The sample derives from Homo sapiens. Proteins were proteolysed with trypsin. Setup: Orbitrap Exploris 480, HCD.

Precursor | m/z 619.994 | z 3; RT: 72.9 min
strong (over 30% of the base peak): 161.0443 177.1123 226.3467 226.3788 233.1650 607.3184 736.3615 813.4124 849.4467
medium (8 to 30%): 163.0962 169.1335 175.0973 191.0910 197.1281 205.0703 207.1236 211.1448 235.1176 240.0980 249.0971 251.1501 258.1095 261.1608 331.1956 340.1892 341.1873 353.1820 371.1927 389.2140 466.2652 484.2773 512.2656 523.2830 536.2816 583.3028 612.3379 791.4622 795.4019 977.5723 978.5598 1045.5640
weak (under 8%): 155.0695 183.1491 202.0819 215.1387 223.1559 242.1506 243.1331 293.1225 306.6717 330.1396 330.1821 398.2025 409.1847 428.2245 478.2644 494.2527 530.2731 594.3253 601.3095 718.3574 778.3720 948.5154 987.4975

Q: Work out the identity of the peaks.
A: 389.21 is y(4); 536.28 is y(5); 607.32 is y(6); 736.36 is y(7); 849.45 is y(8); 948.52 is y(9); 1045.56 is y(10); 523.28 is y(10)^2; 258.11 is b(2); 371.19 is b(3); 484.28 is b(4); 612.34 is b(5); 813.41 is b(7); 718.36 is y(7)-18; 240.10 is b(2)-18; 353.18 is b(3)-18; 466.27 is b(4)-18; 594.33 is b(5)-18; 795.40 is b(7)-18; 330.14 is internal-QSN; 398.20 is internal-SNPV

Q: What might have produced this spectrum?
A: EQLLQSNPVLEAFGNAK (prob. 99%)

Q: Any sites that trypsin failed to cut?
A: No, none.

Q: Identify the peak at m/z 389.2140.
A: The signal at m/z 389.2140 is annotated y(4): the last 4 residues (GNAK), charge 1+.

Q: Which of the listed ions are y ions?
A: y4, y5, y6, y7, y8, y9 and y10.

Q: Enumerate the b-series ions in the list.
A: b2, b3, b4, b5 and b7.